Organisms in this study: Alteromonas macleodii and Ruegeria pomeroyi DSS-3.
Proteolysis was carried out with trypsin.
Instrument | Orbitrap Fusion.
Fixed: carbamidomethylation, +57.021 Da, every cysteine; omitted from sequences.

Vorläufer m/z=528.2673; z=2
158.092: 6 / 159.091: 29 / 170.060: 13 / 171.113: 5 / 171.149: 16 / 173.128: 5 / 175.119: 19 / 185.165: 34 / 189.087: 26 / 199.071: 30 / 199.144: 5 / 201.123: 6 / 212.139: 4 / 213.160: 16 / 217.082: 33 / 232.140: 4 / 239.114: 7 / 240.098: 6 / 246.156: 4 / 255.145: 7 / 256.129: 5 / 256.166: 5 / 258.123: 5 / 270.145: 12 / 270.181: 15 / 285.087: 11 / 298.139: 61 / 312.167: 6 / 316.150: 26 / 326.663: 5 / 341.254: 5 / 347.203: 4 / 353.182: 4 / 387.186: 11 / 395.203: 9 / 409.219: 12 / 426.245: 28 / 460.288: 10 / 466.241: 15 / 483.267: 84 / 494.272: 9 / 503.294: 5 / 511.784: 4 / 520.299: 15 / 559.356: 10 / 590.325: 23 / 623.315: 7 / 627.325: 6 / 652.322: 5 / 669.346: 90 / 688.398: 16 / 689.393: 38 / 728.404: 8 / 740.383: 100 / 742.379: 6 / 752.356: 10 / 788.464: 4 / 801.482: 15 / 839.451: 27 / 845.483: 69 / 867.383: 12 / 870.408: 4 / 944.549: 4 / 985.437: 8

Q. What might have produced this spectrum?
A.
- DTVAWGPGPR	near certain, 99%

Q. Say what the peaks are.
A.
- 158.09: y1-NH3
- 159.09: immonium W
- 171.11: internal VA
- 173.13: internal TV-CO
- 175.12: y1
- 189.09: a2
- 199.07: b2-H2O
- 201.12: internal TV
- 217.08: b2
- 255.15: y2-NH3
- 258.12: internal AW
- 298.14: b3-H2O
- 312.17: y3-NH3
- 316.15: b3
- 326.66: y6-NH3++
- 387.19: b4
- 409.22: y4-NH3
- 426.25: y4
- 466.24: y5-NH3
- 483.27: y5
- 652.32: y6-NH3
- 669.35: y6
- 740.38: y7
- 839.45: y8
Likely co-fragmented peptide: WDEEVYGR, charge 2, m/z 527.24; its peaks: y2 232.14, y3 395.20, y4 494.27, y5 623.32, y6 752.36, y7 867.38